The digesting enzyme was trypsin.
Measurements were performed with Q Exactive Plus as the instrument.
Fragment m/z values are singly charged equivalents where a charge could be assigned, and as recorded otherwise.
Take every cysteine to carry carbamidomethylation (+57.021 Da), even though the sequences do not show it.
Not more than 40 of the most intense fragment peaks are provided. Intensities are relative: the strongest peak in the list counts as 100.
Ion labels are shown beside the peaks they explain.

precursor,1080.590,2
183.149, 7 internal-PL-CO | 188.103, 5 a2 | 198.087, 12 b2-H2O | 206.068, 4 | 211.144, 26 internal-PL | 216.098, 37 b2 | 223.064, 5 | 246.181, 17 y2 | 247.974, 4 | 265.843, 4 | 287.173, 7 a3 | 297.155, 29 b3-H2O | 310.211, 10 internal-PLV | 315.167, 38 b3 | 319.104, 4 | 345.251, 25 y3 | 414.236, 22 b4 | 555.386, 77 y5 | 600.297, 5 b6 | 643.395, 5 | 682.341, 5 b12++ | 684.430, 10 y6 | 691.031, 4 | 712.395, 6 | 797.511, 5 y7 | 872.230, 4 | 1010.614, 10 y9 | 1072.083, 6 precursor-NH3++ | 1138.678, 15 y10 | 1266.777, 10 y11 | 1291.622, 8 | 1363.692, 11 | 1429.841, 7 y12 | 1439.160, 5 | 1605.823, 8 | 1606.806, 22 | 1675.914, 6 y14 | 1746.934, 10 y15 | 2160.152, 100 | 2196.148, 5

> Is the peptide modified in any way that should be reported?
Modifications to report: none.

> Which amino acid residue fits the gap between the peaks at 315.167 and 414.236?
The distance between the peaks is 99.069, which fits the residue mass of valine (V), 99.068.

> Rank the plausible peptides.
NTVVADMYKQNVLEPLVVK 99%

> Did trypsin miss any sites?
1 left uncut: after K9.

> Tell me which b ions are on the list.
b2, b3, b4, b6 and b12.

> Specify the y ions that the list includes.
y2, y3, y5, y6, y7, y9, y10, y11, y12, y14 and y15.

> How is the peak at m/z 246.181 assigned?
m/z 246.181 represents y2, namely the last 2 residues (VK), charge 1+.